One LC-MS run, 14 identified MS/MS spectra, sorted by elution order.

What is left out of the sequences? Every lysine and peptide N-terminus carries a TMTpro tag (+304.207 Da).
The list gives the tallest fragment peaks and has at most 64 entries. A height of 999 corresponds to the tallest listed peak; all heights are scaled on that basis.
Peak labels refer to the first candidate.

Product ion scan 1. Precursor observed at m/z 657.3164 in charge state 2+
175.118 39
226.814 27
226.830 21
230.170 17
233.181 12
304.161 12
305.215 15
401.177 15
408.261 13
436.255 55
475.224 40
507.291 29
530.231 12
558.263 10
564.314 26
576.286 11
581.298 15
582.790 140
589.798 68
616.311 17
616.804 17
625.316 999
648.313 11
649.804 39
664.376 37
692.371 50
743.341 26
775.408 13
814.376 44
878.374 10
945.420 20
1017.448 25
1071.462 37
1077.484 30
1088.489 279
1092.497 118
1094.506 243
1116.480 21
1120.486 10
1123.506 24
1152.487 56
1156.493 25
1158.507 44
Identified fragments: 175.118: y1 +R, 304.161: y2 +E, 475.224: y4 +GN, 878.374: y8, 436.255: b1 +M, 507.291: b2 +A, 564.314: b3 +G, 692.371: b4 +Q, 401.177: y3-NH3, 558.263: y5-CH4SO, 743.341: y7-CH4SO, 814.376: y8-CH4SO, 775.408: b5-CH4SO, 408.261: a1, 664.376: a4, 625.316: p-CH4SO++, 648.313: p-H2O++, 305.215: whole tag
Best match: MAGQM(ox)GNER
Estimated confidence: 90%
Other possibilities: none close
Mass error: -0.5 ppm
Bond coverage: 7 of 8

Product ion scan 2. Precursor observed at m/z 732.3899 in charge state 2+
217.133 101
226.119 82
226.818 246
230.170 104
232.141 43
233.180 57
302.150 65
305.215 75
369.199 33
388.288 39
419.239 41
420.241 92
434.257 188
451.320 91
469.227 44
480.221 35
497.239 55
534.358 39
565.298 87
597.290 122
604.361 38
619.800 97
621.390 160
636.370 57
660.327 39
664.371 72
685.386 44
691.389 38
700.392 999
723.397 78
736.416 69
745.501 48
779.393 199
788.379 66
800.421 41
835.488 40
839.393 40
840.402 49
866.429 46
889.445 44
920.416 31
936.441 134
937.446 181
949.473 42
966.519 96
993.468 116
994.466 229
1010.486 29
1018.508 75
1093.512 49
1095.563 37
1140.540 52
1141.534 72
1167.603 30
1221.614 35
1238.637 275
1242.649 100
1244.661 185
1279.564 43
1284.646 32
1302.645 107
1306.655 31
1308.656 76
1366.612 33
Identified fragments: 451.320: y1 +K, 685.386: y3 +SM(ox), 800.421: y4 +D, 434.257: b1 +E, 565.298: b2 +M, 664.371: b3 +V, 779.393: b4 +D, 866.429: b5 +S, 534.358: y2-CH4SO, 621.390: y3-CH4SO, 736.416: y4-CH4SO, 835.488: y5-CH4SO, 966.519: y6-CH4SO, 636.370: a3, 700.392: p-CH4SO++, 305.215: whole tag
Best match: EMVDSM(ox)K
Estimated confidence: 99%
Other possibilities: none close
Mass error: -0.3 ppm
Bond coverage: 6 of 6

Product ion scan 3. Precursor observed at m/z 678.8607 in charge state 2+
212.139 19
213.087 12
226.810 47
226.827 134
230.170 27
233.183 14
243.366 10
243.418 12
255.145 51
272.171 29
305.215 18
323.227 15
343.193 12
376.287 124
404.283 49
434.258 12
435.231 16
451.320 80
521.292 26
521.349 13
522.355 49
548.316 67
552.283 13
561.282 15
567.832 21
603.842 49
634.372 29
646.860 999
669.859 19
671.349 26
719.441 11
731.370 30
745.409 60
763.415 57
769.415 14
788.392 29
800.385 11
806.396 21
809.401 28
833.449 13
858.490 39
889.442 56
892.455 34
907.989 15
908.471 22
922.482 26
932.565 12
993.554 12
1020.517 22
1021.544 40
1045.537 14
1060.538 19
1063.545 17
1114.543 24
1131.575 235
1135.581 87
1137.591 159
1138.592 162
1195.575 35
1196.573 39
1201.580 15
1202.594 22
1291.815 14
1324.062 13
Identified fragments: 272.171: y2 +PR, 435.231: y3 +Y, 548.316: y4 +L, 806.396: y6 +EE, 404.283: b1 +V, 809.401: b4 +M(ox)EE, 922.482: b5 +L, 255.145: y2-NH3, 788.392: y6-H2O, 889.442: y7-CH4SO, 858.490: b5-CH4SO, 1021.544: b6-CH4SO, 376.287: a1, 646.860: p-CH4SO++, 669.859: p-H2O++, 305.215: whole tag
Best match: VM(ox)EELYPR
Estimated confidence: 90%
Other possibilities: none close
Mass error: -0.8 ppm
Bond coverage: 5 of 7

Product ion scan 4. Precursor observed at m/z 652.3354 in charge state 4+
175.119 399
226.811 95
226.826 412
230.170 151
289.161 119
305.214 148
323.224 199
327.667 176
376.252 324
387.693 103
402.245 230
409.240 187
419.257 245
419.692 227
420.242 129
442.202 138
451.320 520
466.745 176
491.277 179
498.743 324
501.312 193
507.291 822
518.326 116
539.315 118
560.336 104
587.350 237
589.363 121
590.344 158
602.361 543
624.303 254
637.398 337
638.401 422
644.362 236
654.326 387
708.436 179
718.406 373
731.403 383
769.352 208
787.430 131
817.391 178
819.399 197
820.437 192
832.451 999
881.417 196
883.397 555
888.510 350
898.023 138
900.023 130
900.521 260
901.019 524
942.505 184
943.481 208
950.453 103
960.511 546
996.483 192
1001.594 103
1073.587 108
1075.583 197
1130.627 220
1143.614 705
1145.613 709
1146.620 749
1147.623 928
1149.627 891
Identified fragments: 451.320: y1 +K, 637.398: y2 +W, 708.436: y3 +A, 420.242: b1 +D, 491.277: b2 +A, 590.344: b3 +V, 820.437: b5 +TE, 881.417: b12++, 305.214: whole tag
Best match: DAVTEFEQHRDEHAWK
Estimated confidence: 90%
Other possibilities: none close
Mass error: -1.7 ppm
Bond coverage: 8 of 15
Probably mixed in: NVAEVALER, 2+, precursor 652.88. Ions: 175.119: y1, 518.326: b2, 587.350: y5, 589.363: b3, 718.406: b4, 787.430: y7, 888.510: b6, 1001.594: b7

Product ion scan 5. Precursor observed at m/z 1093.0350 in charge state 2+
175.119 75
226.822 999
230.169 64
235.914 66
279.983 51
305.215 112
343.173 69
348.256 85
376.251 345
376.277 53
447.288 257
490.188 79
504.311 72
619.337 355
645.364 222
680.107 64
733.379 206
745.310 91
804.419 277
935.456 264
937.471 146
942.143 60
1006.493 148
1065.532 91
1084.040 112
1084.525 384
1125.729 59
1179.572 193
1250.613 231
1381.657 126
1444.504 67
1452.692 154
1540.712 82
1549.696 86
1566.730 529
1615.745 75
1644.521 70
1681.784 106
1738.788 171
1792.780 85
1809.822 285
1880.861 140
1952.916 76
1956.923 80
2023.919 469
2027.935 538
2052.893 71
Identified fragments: 175.119: y1 +R, 645.364: y6, 937.471: y8 +YE, 1065.532: y9 +Q, 1179.572: y10 +N, 1250.613: y11 +A, 1381.657: y12 +M, 1452.692: y13 +A, 1566.730: y14 +N, 1738.788: y16 +GD, 1809.822: y17 +A, 376.251: b1 +A, 447.288: b2 +A, 504.311: b3 +G, 619.337: b4 +D, 733.379: b5 +N, 804.419: b6 +A, 935.456: b7 +M, 1006.493: b8 +A, 1540.712: b12, 343.173: y3-NH3, 1549.696: y14-NH3, 1792.780: y17-NH3, 348.256: a1, 1084.040: p-H2O++, 1084.525: p-NH3++, 305.215: whole tag
Best match: AAGDNAMANQYETLANAR
Estimated confidence: 99%
Other possibilities: none close
Mass error: +0.0 ppm
Bond coverage: 12 of 17

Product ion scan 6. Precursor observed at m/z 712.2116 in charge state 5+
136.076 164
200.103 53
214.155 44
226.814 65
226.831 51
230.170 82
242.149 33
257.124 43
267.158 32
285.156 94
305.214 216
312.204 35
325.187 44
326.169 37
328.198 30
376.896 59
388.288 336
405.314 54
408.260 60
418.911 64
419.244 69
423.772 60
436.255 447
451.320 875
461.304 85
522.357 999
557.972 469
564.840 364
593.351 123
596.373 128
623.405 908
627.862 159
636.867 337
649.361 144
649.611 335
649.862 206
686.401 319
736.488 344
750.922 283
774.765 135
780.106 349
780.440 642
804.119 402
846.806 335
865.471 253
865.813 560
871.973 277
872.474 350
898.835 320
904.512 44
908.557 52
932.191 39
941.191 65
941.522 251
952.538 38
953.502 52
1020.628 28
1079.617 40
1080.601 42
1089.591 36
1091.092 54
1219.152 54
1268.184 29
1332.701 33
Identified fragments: 451.320: y1 +K, 522.357: y2 +A, 623.405: y3 +T, 312.204: y3++, 736.488: y4 +L, 1020.628: y7 +GVQ, 436.255: b1 +M, 564.840: b4++ +PYK, 593.351: b5++ +G, 636.867: b6++ +S, 686.401: b7++ +V, 750.922: b8++ +E, 871.973: b11++ +NGA, 953.502: b12++ +Y, 780.106: b13+++ +K, 865.471: b16+++ +AQG, 941.191: b18+++ +VQ, 423.772: y5-H2O++, 627.862: b6-H2O++, 408.260: a1, 200.103: internal-AQ, 214.155: internal-QL-CO, 242.149: internal-QL, 257.124: internal-AQG, 285.156: internal-QGV, 596.373: internal-YK, 136.076: Imm-Y, 305.214: whole tag, 780.440: b13+++ M+1, 865.813: b16+++ M+1, 872.474: b11++ M+1
Best match: MPYKGSVENGAYKAQGVQLTAK
Estimated confidence: 99%
Other possibilities: none close
Mass error: -0.4 ppm
Bond coverage: 15 of 21

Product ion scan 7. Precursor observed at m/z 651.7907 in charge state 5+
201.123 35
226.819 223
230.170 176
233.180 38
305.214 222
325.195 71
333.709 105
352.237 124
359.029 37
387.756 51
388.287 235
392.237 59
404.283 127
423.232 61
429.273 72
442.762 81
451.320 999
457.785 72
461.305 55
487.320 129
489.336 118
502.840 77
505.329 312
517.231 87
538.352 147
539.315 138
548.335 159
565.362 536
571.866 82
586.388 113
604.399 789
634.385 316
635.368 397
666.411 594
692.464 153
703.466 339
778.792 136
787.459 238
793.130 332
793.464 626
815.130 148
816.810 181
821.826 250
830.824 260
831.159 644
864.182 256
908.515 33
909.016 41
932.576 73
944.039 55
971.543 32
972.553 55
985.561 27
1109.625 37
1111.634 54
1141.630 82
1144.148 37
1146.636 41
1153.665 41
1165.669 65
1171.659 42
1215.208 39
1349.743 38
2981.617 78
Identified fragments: 451.320: y1 +K, 565.362: y2 +N, 666.411: y3 +T, 333.709: y3++, 404.283: b1 +V, 505.329: b2 +T, 604.399: b3 +V, 703.466: b4 +V, 932.576: b7 +ATG, 793.130: b17+++, 830.824: b18+++ +L, 548.335: y2-NH3, 325.195: y3-NH3++, 1153.665: y15-NH3++, 487.320: b2-H2O, 586.388: b3-H2O, 201.123: internal-TV, 305.214: whole tag, 793.464: b17+++ M+1, 831.159: b18+++ M+1
Best match: VTVVATGIGMDKRPEITLVTNK
Estimated confidence: 90%
Other possibilities: none close
Mass error: -2.5 ppm
Bond coverage: 10 of 21

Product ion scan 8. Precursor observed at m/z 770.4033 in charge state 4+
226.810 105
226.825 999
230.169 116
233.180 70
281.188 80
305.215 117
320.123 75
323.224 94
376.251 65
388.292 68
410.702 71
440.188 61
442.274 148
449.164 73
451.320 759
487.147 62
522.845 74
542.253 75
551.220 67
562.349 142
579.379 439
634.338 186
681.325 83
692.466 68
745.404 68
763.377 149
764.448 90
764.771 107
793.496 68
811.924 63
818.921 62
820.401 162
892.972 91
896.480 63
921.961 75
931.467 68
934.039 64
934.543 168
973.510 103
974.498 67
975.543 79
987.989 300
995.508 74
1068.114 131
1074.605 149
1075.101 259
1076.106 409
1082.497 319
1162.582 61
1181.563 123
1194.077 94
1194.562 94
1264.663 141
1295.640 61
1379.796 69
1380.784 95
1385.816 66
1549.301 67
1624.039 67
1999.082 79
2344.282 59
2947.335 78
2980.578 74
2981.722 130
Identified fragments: 451.320: y1 +K, 579.379: y2 +Q, 692.466: y3 +L, 892.972: y13++, 376.251: b1 +A, 634.338: b3 +EE, 763.377: b4 +E, 820.401: b5 +G, 1082.497: b7 +FD, 1181.563: b8 +V, 987.989: b15++, 1194.077: b19++, 562.349: y2-NH3, 921.961: b14-H2O++, 320.123: internal-GFD, 440.188: internal-TSHN, 449.164: internal-EGFD, 305.215: whole tag
Best match: AEEEGFDVILQTSHNPAEDLQK
Estimated confidence: 99%
Other possibilities: none close
Mass error: +1.2 ppm
Bond coverage: 11 of 21

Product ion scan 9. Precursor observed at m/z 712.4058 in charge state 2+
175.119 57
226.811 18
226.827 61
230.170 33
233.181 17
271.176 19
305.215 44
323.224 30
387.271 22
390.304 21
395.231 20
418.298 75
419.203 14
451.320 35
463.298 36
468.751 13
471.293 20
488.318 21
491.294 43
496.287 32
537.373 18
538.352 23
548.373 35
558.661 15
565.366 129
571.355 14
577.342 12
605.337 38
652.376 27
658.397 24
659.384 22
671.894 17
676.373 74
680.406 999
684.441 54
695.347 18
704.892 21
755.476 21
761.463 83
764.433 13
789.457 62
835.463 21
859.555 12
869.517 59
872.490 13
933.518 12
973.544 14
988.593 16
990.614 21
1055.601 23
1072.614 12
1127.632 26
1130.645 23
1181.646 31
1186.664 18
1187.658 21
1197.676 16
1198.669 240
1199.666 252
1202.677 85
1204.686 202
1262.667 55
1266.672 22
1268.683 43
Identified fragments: 175.119: y1 +R, 387.271: y3 +VL, 488.318: y4 +T, 933.518: y8, 491.294: b1 +W, 605.337: b2 +N, 676.373: b3 +A, 789.457: b4 +I, 271.176: y2-NH3, 471.293: y4-NH3, 571.355: y5-CH4SO, 684.441: y6-CH4SO, 755.476: y7-CH4SO, 869.517: y8-CH4SO, 872.490: b5-CH4SO, 973.544: b6-CH4SO, 1072.614: b7-CH4SO, 463.298: a1, 577.342: a2, 761.463: a4, 680.406: p-CH4SO++, 305.215: whole tag
Best match: WNAIM(ox)TVLR
Estimated confidence: 90%
Other possibilities: none close
Mass error: -0.5 ppm
Bond coverage: 7 of 8

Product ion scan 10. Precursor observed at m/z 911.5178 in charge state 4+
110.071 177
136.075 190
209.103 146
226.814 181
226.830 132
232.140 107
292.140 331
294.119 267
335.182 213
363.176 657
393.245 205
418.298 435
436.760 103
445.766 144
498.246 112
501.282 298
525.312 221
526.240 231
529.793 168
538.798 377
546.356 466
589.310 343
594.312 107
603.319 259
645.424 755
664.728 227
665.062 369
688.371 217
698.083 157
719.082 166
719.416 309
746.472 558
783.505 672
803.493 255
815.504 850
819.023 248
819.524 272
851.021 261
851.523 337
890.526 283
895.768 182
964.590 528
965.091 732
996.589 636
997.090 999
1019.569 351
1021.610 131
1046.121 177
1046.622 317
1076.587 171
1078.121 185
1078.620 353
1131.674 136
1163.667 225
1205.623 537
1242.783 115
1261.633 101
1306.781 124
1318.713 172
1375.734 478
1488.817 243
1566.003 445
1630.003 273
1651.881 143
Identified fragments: 589.310: y5, 1021.610: y6 +K, 1306.781: y9 +TAI, 1630.003: y12 +PLL, 815.504: y12++, 851.021: y13++ +A, 996.589: y16++ +PGH, 664.728: y16+++, 1078.121: y17++ +Y, 719.082: y17+++, 418.298: b1 +I, 546.356: b2 +Q, 645.424: b3 +V, 746.472: b4 +T, 803.493: b5 +G, 890.526: b6 +S, 1019.569: b7 +E, 1076.587: b8 +G, 1205.623: b9 +E, 1318.713: b10 +L, 1375.734: b11 +G, 1488.817: b12 +I, 1651.881: b13 +Y, 525.312: y5-CH4SO, 1242.783: y9-CH4SO, 1566.003: y12-CH4SO, 783.505: y12-CH4SO++, 819.023: y13-CH4SO++, 964.590: y16-CH4SO++, 1046.121: y17-CH4SO++, 209.103: internal-HA, 292.140: internal-PGH, 363.176: internal-PGHA, 110.071: Imm-H, 136.075: Imm-Y, 665.062: y16+++ M+1, 719.416: y17+++ M+1, 819.524: y13-CH4SO++ M+1, 851.523: y13++ M+1, 965.091: y16-CH4SO++ M+1, 997.090: y16++ M+1, 1046.622: y17-CH4SO++ M+1, 1078.620: y17++ M+1
Best match: IQVTGSEGELGIYPGHAPLLTAIKPGM(ox)IR
Estimated confidence: 99%
Other possibilities: none close
Mass error: -1.2 ppm
Bond coverage: 18 of 28

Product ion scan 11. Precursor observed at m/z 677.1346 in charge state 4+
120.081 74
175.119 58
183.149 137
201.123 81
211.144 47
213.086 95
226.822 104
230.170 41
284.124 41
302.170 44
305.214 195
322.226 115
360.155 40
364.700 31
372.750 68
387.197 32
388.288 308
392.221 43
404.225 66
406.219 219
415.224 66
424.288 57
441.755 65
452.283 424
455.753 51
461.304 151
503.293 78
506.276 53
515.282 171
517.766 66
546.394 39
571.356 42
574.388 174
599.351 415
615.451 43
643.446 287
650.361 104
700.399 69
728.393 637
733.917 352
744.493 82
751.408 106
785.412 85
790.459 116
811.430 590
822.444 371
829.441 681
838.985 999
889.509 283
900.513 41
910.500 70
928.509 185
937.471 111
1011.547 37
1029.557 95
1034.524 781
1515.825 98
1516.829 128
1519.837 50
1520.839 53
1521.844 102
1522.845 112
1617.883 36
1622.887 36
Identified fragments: 175.119: y1 +R, 404.225: y3 +TQ, 503.293: y4 +V, 650.361: y5 +F, 751.408: y6 +T, 822.444: y7 +A, 937.471: y8 +D, 1034.524: y9 +P, 517.766: y9++, 733.917: y10++ +K, 790.459: y11++ +I, 838.985: y12++ +P, 889.509: y13++ +T, 452.283: b1 +F, 599.351: b2 +F, 728.393: b3 +E, 829.441: b4 +T, 928.509: b5 +V, 1029.557: b6 +T, 387.197: y3-NH3, 811.430: b4-H2O, 910.500: b5-H2O, 1011.547: b6-H2O, 424.288: a1, 571.356: a2, 700.399: a3, 900.513: a5, 183.149: internal-PI-CO, 201.123: internal-TV, 211.144: internal-PI, 213.086: internal-PD, 284.124: internal-PDA, 302.170: internal-TVT, 546.394: internal-IK, 643.446: internal-PIK, 744.493: internal-TPIK, 120.081: Imm-F, 305.214: whole tag
Best match: FFETVTPIKPDATFVTQR
Estimated confidence: 99%
Other possibilities: none close
Mass error: +0.3 ppm
Bond coverage: 16 of 17

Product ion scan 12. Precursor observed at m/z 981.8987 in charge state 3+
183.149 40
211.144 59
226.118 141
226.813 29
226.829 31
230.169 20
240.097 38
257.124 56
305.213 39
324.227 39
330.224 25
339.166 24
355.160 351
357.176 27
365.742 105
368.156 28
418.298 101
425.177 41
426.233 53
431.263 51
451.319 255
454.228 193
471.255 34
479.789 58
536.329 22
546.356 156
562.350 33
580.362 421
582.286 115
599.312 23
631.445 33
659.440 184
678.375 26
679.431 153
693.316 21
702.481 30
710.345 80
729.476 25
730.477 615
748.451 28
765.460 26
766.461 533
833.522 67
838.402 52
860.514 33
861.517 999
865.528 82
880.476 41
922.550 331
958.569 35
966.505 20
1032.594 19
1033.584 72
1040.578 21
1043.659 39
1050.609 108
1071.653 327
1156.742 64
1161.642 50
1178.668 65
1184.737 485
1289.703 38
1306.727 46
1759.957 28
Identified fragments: 451.319: y1 +K, 580.362: y2 +E, 679.431: y3 +V, 766.461: y4 +S, 865.528: y5 +V, 922.550: y6 +G, 1050.609: y7 +Q, 1178.668: y8 +Q, 1306.727: y9 +Q, 1759.957: y13, 880.476: y13++, 418.298: b1 +L, 546.356: b2 +Q, 659.440: b3 +L, 730.477: b4 +A, 861.517: b5 +M, 958.569: b6 +P, 1071.653: b7 +L, 1184.737: b8 +L, 562.350: y2-H2O, 748.451: y4-H2O, 1032.594: y7-H2O, 1033.584: y7-NH3, 1161.642: y8-NH3, 1289.703: y9-NH3, 631.445: a3, 702.481: a4, 833.522: a5, 1043.659: a7, 1156.742: a8, 183.149: internal-PL-CO, 211.144: internal-PL, 226.118: internal-PQ, 257.124: internal-QQ, 324.227: internal-PLL, 339.166: internal-QEV-H2O, 355.160: internal-PQE, 357.176: internal-QEV, 454.228: internal-PQEV, 582.286: internal-PQEVQ, 710.345: internal-PQEVQQ, 305.213: whole tag
Best match: LQLAMPLLPQEVQQQGVSVEK
Estimated confidence: 99%
Other possibilities: none close
Mass error: -0.6 ppm
Bond coverage: 17 of 20

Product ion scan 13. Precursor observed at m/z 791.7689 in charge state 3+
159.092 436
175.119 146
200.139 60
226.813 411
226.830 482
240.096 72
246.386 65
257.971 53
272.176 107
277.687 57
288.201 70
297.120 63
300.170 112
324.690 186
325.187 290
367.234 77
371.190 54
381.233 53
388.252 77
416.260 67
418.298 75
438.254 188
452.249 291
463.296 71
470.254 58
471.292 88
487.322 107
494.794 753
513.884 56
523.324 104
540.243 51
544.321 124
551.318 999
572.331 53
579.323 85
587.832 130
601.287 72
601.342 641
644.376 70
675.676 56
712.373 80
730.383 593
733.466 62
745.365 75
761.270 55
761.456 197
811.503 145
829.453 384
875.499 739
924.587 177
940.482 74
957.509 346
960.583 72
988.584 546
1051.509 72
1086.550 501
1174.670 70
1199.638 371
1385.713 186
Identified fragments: 175.119: y1 +R, 288.201: y2 +L, 416.260: y3 +Q, 544.321: y4 +Q, 601.342: y5 +G, 730.383: y6 +E, 829.453: y7 +V, 957.509: y8 +Q, 1086.550: y9 +E, 1199.638: y10 +L, 1385.713: y11 +W, 452.249: b1 +M(ox), 551.318: b2 +V, 761.456: b4 +PL, 875.499: b5 +N, 988.584: b6 +I, 1174.670: b7 +W, 712.373: y6-H2O, 940.482: y8-NH3, 470.254: y8-H2O++, 487.322: b2-CH4SO, 811.503: b5-CH4SO, 924.587: b6-CH4SO, 523.324: a2, 960.583: a6, 272.176: internal-IW-CO, 300.170: internal-IW, 325.187: internal-PLN, 371.190: internal-LEQ, 159.092: Imm-W
Best match: M(ox)VPLNIWLEQVEGQQLR
Estimated confidence: 99%
Other possibilities: none close
Mass error: +0.1 ppm
Bond coverage: 15 of 16

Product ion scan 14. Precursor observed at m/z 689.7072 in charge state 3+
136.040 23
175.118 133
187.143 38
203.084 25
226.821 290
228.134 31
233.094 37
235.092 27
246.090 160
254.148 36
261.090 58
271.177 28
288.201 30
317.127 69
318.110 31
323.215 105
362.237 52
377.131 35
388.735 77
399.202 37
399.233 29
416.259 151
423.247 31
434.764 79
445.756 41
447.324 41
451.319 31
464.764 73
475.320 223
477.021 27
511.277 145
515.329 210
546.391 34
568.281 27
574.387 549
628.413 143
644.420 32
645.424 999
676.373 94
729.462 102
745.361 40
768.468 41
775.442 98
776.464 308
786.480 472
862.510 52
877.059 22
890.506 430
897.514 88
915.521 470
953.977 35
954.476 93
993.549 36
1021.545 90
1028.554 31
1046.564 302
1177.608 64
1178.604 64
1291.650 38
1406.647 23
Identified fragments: 175.118: y1 +R, 288.201: y2 +I, 416.259: y3 +Q, 515.329: y4 +V, 628.413: y5 +L, 729.462: y6 +T, 786.480: y7 +G, 915.521: y8 +E, 1046.564: y9 +M, 1177.608: y10 +M, 1291.650: y11 +N, 362.237: b1 +G, 475.320: b2 +L, 574.387: b3 +V, 645.424: b4 +A, 776.464: b5 +M, 890.506: b6 +N, 1021.545: b7 +M, 271.177: y2-NH3, 399.233: y3-NH3, 768.468: y7-H2O, 897.514: y8-H2O, 1028.554: y9-H2O, 447.324: a2, 546.391: a3, 862.510: a6, 993.549: a7, 203.084: internal-AM, 228.134: internal-VQ, 233.094: internal-ME-CO, 246.090: internal-MN, 261.090: internal-ME, 317.127: internal-AMN, 318.110: internal-MEG, 377.131: internal-MNM, 1178.604: y10 M+1
Best match: GLVAMNMMEGTLVQIR
Estimated confidence: 99%
Other possibilities: none close
Mass error: -0.6 ppm
Bond coverage: 15 of 15

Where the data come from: Digestion: trypsin. The data come from Orbitrap Fusion Lumos.